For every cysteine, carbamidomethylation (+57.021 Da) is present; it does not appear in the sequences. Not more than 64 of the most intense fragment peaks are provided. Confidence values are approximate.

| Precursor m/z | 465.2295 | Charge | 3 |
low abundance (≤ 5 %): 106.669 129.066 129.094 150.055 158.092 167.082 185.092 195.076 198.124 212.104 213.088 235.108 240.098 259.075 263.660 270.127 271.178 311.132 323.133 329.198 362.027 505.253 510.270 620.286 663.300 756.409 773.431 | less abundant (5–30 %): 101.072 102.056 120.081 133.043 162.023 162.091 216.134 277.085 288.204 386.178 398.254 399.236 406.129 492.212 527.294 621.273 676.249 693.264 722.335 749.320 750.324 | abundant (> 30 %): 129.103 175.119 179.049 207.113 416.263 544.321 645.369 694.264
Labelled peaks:
- y1, 175.12
- y2, 288.20
- y3, 416.26
- y4, 544.32
- y5, 645.37
- y6, 773.43
- b2, 216.13
- b4, 492.21
- b5²⁺, 311.13
- b6, 749.32
- y1-NH3, 158.09
- y2-NH3, 271.18
- y3-H2O, 398.25
- y3-NH3, 399.24
- y4-NH3, 527.29
- y6-NH3, 756.41
- b2-H2O, 198.12
- int(M(ox)EE), 406.13
- imm(Q), 101.07
- imm(E), 102.06
Best candidate: SKM(ox)EEQTQQIR
Est. probability: 98%
Modified residues: oxidation on M3
Error: -0.0 ppm
Bonds covered: 8 of 10
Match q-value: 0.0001
Stretches of unproven order: S1-K2, M3-E4

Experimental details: Proteins were digested with trypsin. The experiment used Q Exactive Plus as its mass spectrometer.